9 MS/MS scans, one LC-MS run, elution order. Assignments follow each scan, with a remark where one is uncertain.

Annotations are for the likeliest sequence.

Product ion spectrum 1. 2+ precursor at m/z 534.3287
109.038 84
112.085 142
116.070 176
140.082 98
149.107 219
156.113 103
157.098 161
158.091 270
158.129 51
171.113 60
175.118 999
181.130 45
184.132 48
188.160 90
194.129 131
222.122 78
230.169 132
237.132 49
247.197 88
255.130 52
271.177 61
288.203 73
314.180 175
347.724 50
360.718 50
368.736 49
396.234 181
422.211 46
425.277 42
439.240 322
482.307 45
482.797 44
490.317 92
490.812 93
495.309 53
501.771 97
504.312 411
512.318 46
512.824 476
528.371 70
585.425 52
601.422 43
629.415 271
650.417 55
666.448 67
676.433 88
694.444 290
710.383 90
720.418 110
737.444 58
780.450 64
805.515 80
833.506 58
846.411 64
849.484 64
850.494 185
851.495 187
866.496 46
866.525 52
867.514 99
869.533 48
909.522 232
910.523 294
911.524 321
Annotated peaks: -
Possible sequences: none found

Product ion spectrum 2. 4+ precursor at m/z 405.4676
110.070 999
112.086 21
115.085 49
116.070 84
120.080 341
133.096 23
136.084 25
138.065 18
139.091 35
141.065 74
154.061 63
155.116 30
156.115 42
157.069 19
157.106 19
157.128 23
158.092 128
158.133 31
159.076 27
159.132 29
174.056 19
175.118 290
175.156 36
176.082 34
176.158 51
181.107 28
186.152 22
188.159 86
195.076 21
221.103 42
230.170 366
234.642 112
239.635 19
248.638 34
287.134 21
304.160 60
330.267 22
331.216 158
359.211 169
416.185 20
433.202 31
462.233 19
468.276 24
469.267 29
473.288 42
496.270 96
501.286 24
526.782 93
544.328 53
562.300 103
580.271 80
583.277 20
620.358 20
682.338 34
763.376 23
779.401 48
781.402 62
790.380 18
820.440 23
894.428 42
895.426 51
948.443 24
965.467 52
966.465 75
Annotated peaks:
- 110.070: immonium H
- 230.170: tag ion
- 120.080: immonium F
- 175.118: y1
- 359.211: b1
- 331.216: a1
- 158.092: y1-NH3
- 562.300: y7^2
- 496.270: b2
- 526.782: y6^2
- 580.271: y4
- 304.160: y2
- 544.328: internal-ADK[TMT6plex]
- 473.288: internal-DK[TMT6plex]
- 682.338: b4
- 248.638: b2^2
- 433.202: y3
- 469.267: y5^2
- 468.276: a2
- 112.086: immonium R-NH3
- 287.134: y2-NH3
- 620.358: internal-DK[TMT6plex]F
- 157.106: y1-H2O
- 239.635: b2-H2O^2
Possible sequences:
* [TMT6plex]-EHADK[TMT6plex]FEER (confidence 98%)
PTMs: a TMT 6/10/11-plex tag on the N-terminus and a TMT 6/10/11-plex tag on K5 | Precursor mass error: -6.4 ppm | Backbone bonds with an ion: 8 of 8 | Residues whose order the peaks leave open: none

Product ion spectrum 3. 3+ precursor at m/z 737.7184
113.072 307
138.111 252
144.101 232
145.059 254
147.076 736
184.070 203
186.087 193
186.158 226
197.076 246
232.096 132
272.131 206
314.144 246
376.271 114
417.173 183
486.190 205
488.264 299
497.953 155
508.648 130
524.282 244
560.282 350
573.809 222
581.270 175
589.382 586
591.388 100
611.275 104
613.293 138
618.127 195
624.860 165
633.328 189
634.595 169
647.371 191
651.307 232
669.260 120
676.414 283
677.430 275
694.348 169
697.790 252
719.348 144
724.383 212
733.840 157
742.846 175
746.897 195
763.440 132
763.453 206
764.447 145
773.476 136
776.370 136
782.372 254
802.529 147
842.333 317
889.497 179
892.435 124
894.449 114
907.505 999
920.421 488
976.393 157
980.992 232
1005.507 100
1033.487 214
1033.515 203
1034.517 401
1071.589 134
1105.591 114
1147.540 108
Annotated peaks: -
Possible sequences: not identified

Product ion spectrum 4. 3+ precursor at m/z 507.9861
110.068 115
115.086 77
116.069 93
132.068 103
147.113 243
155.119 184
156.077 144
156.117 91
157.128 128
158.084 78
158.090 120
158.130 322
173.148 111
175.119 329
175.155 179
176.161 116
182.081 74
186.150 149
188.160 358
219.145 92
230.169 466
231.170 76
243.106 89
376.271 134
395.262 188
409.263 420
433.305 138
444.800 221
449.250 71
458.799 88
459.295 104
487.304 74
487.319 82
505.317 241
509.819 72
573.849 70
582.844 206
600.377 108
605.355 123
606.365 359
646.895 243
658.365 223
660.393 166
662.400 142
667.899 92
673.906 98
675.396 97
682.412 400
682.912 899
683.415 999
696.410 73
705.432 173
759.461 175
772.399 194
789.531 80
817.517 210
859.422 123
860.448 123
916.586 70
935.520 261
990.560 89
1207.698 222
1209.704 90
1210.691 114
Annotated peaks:
- 230.169: tag ion
- 409.263: b3^2
- 606.365: y3
- 935.520: y6
- 505.317: y2
- 817.517: b3
- 705.432: y4
- 376.271: y1
- 458.799: b4^2
- 789.531: a3
- 487.304: y2-H2O
- 916.586: b4
- 573.849: b6^2
Possible sequences:
* [TMT6plex]-K[TMT6plex]TEVTEK[TMT6plex] (confidence 75%)

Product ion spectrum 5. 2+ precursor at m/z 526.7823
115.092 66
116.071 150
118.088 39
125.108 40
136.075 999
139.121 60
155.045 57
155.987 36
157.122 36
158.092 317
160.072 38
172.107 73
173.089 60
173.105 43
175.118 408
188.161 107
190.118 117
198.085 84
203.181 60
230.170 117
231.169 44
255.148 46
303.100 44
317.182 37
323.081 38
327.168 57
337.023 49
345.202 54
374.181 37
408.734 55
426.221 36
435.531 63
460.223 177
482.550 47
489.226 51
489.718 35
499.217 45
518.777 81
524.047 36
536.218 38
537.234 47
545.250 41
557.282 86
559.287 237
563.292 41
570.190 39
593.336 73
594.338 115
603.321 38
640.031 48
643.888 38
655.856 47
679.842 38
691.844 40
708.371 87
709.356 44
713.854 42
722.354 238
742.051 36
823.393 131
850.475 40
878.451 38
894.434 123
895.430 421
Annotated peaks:
- 136.075: immonium Y
- 175.118: y1
- 158.092: y1-NH3
- 722.354: b4
- 559.287: b3
- 460.223: b2
- 230.170: tag ion
- 708.371: y6
- 593.336: y5
- 345.202: b1
- 878.451: b6
Possible sequences:
* [TMT6plex]-DDVYVGR (confidence 30%)

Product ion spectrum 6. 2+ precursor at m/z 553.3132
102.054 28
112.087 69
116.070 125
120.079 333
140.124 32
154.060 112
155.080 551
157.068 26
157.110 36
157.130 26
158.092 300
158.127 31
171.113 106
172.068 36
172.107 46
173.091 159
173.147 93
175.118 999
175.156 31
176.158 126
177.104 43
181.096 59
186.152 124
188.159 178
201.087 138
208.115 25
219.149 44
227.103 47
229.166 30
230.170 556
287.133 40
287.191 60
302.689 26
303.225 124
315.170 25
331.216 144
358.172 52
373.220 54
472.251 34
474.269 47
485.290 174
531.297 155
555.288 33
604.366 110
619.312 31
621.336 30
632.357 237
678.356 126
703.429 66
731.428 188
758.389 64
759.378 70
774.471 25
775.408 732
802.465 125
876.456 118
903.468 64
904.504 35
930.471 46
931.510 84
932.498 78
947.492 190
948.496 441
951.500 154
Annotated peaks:
- 175.118: y1
- 775.408: y7
- 230.170: tag ion
- 155.080: internal-PG
- 120.079: immonium F
- 158.092: y1-NH3
- 632.357: b4
- 731.428: b5
- 485.290: b3
- 173.091: internal-AE-CO
- 331.216: b1
- 201.087: internal-AE
- 678.356: y6
- 802.465: b6
- 303.225: a1
- 604.366: a4
- 171.113: internal-VA
- 931.510: b7
- 112.087: immonium R-NH3
- 703.429: a5
- 758.389: y7-NH3
- 358.172: y3-NH3
- 474.269: y4
- 287.133: y2-NH3
- 157.110: y1-H2O
- 621.336: y5
- 102.054: immonium E
- 774.471: a6
Possible sequences:
* [TMT6plex]-TPGFVAER (confidence 95%)
PTMs: a TMT 6/10/11-plex tag on the N-terminus | Precursor mass error: -1.1 ppm | Backbone bonds with an ion: 7 of 7 | Residues whose order the peaks leave open: none

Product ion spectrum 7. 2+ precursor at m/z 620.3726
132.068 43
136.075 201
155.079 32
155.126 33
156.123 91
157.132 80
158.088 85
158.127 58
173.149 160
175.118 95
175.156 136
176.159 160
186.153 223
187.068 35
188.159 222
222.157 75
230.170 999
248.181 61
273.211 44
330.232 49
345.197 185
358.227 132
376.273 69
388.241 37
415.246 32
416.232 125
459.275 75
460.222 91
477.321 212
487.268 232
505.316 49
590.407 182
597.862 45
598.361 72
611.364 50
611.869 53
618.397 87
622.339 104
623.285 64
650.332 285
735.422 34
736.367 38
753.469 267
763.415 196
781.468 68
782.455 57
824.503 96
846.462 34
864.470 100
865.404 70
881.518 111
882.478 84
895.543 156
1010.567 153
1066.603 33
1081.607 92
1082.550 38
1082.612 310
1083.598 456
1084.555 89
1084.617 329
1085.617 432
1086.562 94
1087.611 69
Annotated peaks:
- 230.170: tag ion
- 650.332: b4
- 753.469: y4
- 487.268: b3
- 477.321: y2
- 136.075: immonium Y
- 763.415: b5
- 345.197: b1
- 590.407: y3
- 895.543: y6
- 416.232: b2
- 622.339: a4
- 864.470: b6
- 824.503: y5
- 459.275: a3
- 376.273: y1
- 611.869: parent-H2O^2 M+1
- 611.364: parent-H2O^2
- 388.241: a2
- 846.462: b6-H2O
- 735.422: a5
Possible sequences:
* [TMT6plex]-DAAYITK[TMT6plex] (confidence 90%)
PTMs: a TMT 6/10/11-plex tag on the N-terminus and a TMT 6/10/11-plex tag on K7 | Precursor mass error: +2.4 ppm | Backbone bonds with an ion: 6 of 6 | Residues whose order the peaks leave open: none

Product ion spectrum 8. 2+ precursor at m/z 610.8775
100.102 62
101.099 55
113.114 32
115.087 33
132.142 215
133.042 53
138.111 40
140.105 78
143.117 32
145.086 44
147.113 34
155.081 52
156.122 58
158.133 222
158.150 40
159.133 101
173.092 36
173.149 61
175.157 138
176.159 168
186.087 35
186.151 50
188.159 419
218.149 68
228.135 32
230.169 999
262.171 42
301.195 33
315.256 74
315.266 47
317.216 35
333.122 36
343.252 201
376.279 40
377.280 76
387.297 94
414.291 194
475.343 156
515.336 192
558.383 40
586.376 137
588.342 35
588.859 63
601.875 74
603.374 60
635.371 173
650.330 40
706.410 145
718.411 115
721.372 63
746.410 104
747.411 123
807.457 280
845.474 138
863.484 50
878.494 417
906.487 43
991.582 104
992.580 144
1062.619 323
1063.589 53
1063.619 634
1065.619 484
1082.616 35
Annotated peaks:
- 230.169: tag ion
- 878.494: y6
- 807.457: y5
- 343.252: b1
- 414.291: b2
- 515.336: b3
- 635.371: y3
- 475.343: y2
- 706.410: y4
- 845.474: b6
- 586.376: b4
- 718.411: a5
- 746.410: b5
- 315.256: a1
- 601.875: parent-H2O^2
- 133.042: immonium C(cam)
- 558.383: a4
- 376.279: y1
- 333.122: internal-TAC[Carbamidomethyl]
Possible sequences:
* [TMT6plex]-LATAC[Carbamidomethyl]VK[TMT6plex] (confidence 95%)
PTMs: a TMT 6/10/11-plex tag on the N-terminus, carbamidomethylation on C5 and a TMT 6/10/11-plex tag on K7 | Precursor mass error: +3.3 ppm | Backbone bonds with an ion: 6 of 6 | Residues whose order the peaks leave open: none

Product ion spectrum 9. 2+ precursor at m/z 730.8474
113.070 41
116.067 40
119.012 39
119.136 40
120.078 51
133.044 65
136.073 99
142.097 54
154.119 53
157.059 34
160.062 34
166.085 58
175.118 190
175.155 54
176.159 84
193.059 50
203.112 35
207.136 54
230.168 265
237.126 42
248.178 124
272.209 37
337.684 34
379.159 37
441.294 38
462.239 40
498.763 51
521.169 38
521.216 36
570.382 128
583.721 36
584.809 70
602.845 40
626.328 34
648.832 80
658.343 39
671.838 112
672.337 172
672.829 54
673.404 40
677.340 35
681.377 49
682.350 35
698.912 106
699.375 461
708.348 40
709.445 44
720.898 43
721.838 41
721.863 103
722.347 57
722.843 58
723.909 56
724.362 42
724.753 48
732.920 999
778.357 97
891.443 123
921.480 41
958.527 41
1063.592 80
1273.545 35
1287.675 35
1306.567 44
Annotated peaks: -
Possible sequences: none found

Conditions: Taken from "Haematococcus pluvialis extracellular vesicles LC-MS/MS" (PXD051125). Recorded for this sample: organism: Haematococcus pluvialis; material: extracellular vesicles from culture medium; treatment: high light (350 µmol/m2/s) and sodium acetate (45 mM) stress; extract: exosome protein extraction kit, tryptic peptides; method: TMT labelling, HPLC fractionation, LC-MS/MS. The protein sample was treated with trypsin for digestion.